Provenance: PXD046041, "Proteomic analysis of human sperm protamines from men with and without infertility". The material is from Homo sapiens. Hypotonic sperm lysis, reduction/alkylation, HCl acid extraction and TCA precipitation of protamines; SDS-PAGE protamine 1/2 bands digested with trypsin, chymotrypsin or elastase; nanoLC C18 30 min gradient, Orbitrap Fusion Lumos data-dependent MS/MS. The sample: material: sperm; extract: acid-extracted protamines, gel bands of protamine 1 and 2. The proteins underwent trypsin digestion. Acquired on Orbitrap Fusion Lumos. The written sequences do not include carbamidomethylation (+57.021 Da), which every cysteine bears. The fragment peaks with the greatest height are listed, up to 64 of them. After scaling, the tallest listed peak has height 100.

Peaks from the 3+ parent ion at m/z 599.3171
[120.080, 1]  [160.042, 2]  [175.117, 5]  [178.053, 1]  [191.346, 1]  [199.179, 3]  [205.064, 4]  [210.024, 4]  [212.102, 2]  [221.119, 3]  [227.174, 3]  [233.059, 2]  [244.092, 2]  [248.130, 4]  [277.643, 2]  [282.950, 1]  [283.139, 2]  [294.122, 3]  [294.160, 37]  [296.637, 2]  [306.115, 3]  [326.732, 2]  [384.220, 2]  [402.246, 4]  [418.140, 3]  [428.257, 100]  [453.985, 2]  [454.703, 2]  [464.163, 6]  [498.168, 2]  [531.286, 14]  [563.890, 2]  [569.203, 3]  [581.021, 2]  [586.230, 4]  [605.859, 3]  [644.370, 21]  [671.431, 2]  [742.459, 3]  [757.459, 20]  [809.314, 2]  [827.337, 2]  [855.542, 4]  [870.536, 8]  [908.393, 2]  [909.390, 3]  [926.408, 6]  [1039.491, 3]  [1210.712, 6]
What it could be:
1) ACAN[+0.9840]PAPGSVILLENLR (prob. 0.70)
Identified fragments: 175.117 y(1); 402.246 y(3); 418.140 b(4); 498.168 b(5)-17; 531.286 y(4); 569.203 b(6)-17; 586.230 b(6); 605.859 y(11)^2; 644.370 y(5); 757.459 y(6); 809.314 b(9)-18; 827.337 b(9); 870.536 y(7); 908.393 b(10)-18; 909.390 b(10)-17; 926.408 b(10); 1039.491 b(11); 1210.712 y(11)